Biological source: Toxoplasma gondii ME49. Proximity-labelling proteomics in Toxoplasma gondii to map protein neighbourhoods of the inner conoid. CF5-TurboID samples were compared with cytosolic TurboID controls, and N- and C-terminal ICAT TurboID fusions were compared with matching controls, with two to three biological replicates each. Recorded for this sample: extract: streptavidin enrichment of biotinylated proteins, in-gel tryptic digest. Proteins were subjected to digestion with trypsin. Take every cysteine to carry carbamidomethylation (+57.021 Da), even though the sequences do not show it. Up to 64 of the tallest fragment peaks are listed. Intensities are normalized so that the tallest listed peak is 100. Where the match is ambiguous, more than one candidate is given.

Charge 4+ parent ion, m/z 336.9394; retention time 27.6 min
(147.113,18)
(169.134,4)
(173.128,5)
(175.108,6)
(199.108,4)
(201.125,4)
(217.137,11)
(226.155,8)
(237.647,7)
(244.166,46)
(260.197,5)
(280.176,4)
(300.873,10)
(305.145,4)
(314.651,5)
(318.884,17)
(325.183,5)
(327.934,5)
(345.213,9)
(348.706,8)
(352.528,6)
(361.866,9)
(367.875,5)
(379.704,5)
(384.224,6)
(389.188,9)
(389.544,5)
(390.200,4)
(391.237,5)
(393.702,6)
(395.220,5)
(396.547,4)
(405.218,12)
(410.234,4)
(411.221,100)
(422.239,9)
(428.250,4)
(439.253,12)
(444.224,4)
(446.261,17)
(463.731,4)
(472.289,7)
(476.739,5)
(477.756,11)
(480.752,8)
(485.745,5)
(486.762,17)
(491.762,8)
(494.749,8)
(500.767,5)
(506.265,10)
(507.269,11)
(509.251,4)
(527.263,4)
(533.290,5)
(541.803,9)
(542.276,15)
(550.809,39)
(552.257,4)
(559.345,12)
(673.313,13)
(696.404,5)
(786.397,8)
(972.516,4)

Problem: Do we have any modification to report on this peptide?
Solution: None to report.

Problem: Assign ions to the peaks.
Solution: y1 at 147.113 | y2 at 244.166 | y3 at 345.213 | y4 at 446.261 | y5 at 559.345 | y5 2+ at 280.176 | y6 at 696.404 | y6 2+ at 348.706 | y7 2+ at 422.239 | y8 at 972.516 | y8 2+ at 486.762 | y9 2+ at 550.809 | y10 3+ at 411.221 | b6 at 786.397 | b6 2+ at 393.702 | b8 2+ at 500.767 | y2-H2O at 226.155 | y4-H2O at 428.250 | y8-H2O 2+ at 477.756 | y9-H2O 2+ at 541.803 | b8-H2O 2+ at 491.762 | a2 at 217.137 | TP internal at 199.108 | MKE internal at 389.188 | EFHI internal at 527.263 | KEFH internal at 542.276

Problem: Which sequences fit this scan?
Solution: IMKEFHITTPK - 99%

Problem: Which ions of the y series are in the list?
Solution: y1, y2, y3, y4, y5, y6, y7, y8, y9 and y10.

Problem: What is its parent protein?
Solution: Succinate--CoA ligase [ADP-forming] subunit beta, mitochondrial (TGME49_309752, A0A125YHZ4), residues 82 to 92.